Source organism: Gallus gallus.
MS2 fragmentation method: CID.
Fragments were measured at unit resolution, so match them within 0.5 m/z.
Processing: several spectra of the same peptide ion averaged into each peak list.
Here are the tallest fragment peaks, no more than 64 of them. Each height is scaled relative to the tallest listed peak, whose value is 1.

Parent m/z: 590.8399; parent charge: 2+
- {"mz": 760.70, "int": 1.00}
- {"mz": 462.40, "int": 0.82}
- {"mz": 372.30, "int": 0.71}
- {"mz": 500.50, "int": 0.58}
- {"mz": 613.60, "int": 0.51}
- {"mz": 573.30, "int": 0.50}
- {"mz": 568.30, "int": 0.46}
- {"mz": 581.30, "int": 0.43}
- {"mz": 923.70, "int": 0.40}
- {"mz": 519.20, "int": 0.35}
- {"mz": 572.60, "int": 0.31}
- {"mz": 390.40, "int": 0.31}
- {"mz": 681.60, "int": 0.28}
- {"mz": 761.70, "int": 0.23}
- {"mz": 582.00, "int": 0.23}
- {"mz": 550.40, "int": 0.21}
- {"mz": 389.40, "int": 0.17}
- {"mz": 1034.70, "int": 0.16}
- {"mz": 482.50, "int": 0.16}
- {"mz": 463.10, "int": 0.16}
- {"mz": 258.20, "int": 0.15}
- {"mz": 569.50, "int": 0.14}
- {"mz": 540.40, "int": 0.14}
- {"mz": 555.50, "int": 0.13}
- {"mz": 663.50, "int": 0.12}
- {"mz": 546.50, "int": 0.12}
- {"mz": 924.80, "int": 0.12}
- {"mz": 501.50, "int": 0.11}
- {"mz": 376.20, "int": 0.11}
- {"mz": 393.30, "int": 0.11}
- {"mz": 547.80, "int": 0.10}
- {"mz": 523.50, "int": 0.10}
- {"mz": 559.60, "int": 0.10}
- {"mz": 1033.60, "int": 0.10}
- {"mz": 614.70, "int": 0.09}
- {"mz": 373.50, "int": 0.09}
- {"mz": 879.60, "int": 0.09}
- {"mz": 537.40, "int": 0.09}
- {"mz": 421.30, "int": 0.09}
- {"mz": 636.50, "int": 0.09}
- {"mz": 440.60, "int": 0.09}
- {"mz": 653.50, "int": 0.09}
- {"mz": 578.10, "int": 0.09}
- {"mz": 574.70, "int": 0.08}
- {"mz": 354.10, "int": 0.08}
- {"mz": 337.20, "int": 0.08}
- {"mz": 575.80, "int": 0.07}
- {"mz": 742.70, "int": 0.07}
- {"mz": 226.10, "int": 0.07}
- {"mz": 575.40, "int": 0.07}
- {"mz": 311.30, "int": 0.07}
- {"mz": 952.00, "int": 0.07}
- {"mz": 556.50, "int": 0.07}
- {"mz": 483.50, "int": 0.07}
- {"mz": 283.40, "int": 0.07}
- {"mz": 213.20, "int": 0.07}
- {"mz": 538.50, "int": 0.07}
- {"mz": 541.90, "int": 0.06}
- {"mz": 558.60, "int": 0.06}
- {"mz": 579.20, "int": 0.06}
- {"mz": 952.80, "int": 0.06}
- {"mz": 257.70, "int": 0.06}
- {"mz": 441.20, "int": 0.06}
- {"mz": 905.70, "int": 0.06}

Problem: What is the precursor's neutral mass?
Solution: 1179.665 Da, the result of (m/z minus 1.00728) times 2.

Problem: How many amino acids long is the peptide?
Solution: Residue count: 10.

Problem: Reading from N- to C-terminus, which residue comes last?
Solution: The residue is lysine (K).

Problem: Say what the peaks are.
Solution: 372.30: y3+ +PQK, 500.50: y4+ +K, 613.60: y5+ +I, 760.70: y6+ +F, 923.70: y7+ +Y, 462.40: y7++, 519.20: y8++ +L, 547.80: y9++ +G, 258.20: b3+ +SGL, 421.30: b4+ +Y, 568.30: b5+ +F, 681.60: b6+ +I, 1034.70: b9+ +KPQ, 482.50: y4-H2O+, 742.70: y6-H2O+, 905.70: y7-H2O+, 550.40: b5-H2O+, 663.50: b6-H2O+, 393.30: a4+, 582.00: precursor-H2O++, 501.50: y4+ isotope, 614.70: y5+ isotope, 761.70: y6+ isotope, 924.80: y7+ isotope

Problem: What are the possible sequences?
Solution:
- SGLYFIKPQK, probability 0.99

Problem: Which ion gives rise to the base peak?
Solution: The ion observed at m/z 760.70 is y6+. It represents the last 6 residues (FIKPQK), charge 1+.